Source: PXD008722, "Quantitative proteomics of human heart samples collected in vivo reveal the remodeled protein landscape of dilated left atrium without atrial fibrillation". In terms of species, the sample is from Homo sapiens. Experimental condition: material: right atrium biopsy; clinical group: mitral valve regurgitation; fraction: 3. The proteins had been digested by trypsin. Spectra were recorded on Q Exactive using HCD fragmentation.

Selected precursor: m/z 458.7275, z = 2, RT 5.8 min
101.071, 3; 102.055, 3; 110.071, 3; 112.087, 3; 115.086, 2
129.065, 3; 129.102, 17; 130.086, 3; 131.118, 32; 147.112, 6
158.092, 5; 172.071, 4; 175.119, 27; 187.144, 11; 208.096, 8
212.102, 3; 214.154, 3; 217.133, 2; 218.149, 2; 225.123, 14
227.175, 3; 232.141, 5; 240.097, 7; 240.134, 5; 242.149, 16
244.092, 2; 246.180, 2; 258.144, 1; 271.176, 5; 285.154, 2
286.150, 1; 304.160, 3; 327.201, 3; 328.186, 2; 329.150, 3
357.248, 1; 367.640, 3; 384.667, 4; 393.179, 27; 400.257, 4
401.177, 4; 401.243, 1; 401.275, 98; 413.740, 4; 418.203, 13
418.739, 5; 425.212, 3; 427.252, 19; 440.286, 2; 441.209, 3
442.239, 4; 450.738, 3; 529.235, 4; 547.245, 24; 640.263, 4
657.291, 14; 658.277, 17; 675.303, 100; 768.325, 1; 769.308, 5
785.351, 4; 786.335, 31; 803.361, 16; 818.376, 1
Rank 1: LQQENER (prob. 0.99)
Calculated mass: 915.4410 Da; Error: -0.6 ppm; Explained intensity: 53%; Bonds covered: 6 of 6; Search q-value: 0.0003; From protein: cAMP-dependent protein kinase type II-beta regulatory subunit (PRKAR2B, P31323); Organism: Homo sapiens
Ion assignments: {"y1+ +R": 175.119, "y2+ +E": 304.160, "y3+ +N": 418.203, "y4+ +E": 547.245, "y5+ +Q": 675.303, "y6+ +Q": 803.361, "b2+ +LQ": 242.149, "y1-NH3+": 158.092, "y2-H2O+": 286.150, "y3-NH3+": 401.177, "y4-H2O+": 529.235, "y5-H2O+": 657.291, "y5-NH3+": 658.277, "y5-H2O++": 329.150, "y6-H2O+": 785.351, "y6-NH3+": 786.335, "y6-H2O++": 393.179, "b2-NH3+": 225.123, "a2+": 214.154, "int. EN": 244.092, "imm. Q": 101.071, "imm. E": 102.055, "imm. R-NH3": 112.087}